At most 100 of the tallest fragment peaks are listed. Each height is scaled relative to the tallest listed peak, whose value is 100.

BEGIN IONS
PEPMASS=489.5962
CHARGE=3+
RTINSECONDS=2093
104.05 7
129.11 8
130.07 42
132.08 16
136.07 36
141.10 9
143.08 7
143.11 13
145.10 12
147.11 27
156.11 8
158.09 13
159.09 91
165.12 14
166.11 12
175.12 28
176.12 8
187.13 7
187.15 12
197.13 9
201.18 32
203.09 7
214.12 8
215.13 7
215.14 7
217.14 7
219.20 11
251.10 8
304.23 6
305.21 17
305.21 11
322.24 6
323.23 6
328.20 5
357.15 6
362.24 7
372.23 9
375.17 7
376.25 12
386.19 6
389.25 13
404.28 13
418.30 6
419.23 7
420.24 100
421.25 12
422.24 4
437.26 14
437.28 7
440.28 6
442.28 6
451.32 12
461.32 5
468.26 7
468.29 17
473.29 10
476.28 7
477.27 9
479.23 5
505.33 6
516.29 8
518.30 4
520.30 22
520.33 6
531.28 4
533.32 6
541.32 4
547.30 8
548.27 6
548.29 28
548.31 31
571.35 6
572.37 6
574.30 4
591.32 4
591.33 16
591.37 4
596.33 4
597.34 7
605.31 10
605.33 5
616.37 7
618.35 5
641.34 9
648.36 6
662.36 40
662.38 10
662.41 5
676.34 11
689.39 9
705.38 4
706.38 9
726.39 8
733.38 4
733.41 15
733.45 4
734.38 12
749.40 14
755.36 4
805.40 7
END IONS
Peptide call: [iTRAQ8plex]-DQWAAAMTLR [99%]
Modifications: an iTRAQ 8-plex tag on the N-terminus; Calculated mass: 1465.7654 Da; Intensity explained: 35%; Backbone bonds with an ion: 7 of 9; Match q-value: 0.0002; Observed mass: 1465.767 Da; Order not fixed by the main ion series: A6-M7, T8-L9
Fragment annotation: 420.24 -> b1, 159.09 -> immonium W, 662.36 -> y6, 548.29 -> b2, 175.12 -> y1, 520.30 -> a2, 591.33 -> y5, 733.41 -> y7, 389.25 -> y3, 158.09 -> y1-17, 734.38 -> b3, 706.38 -> a3, 372.23 -> y3-17, 104.05 -> immonium M, 805.40 -> b4, 375.17 -> AAMT internal, 574.30 -> y5-17, 531.28 -> b2-17

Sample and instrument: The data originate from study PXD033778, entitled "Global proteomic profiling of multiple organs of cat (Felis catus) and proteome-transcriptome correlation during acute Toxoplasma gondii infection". Source organism: Felis catus. The sample: time: 7 days post-infection. Digestion of the proteins employed trypsin. Tandem mass spectra were obtained on TripleTOF 5600.